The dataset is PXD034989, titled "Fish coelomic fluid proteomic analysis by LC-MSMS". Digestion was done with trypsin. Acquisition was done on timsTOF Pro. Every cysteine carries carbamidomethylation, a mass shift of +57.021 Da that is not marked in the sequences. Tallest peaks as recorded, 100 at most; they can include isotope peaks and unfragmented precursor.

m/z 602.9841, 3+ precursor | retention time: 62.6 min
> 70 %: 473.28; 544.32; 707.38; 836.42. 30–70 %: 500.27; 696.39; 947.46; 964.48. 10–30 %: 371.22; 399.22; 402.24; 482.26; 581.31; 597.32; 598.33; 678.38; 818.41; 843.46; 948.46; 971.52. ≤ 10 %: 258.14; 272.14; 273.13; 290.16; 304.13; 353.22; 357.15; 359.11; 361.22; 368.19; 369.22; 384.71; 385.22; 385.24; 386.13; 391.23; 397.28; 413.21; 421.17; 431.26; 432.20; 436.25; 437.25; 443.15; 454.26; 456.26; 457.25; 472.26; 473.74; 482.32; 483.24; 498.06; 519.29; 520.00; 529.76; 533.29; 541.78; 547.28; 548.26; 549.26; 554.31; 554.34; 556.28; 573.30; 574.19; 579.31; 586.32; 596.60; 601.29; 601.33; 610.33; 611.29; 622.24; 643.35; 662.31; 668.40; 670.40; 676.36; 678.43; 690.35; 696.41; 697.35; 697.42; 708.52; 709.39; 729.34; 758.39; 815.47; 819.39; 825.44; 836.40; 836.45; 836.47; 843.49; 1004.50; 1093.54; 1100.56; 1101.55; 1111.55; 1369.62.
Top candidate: EKLEPVFQEYAALNR, 0.99
Mods: none
Formula: C82H127N21O25
Calculated mass: 1805.9312 Da
Intensity explained: 70%
Measured neutral mass: 1805.930 Da
Order not shown by the fragments: E1-K2, L13-R15
Peaks accounted for: 544.32: y5, 707.38: y6, 836.42: y7, 473.28: y4, 696.39: b6, 964.48: y8, 947.46: y8-NH3, 500.27: b4, 402.24: y3, 597.32: b5, 948.46: y8-NH3 13C, 843.46: b7, 598.33: b5 13C, 482.26: b4-H2O, 678.38: b6-H2O, 818.41: y7-H2O, 371.22: b3, 971.52: b8, 483.24: b4-NH3, 272.14: y2-NH3, 815.47: a7, 556.28: y9++, 1100.56: b9, 601.29: int PVFQE, 1111.55: y9, 353.22: b3-H2O, 456.26: y4-NH3, 290.16: b5-H2O++, 473.74: y8-H2O++, 825.44: b7-H2O, 668.40: a6, 258.14: b2, 690.35: y6-NH3, 541.78: b9-H2O++, 421.17: int QEY, 579.31: b5-H2O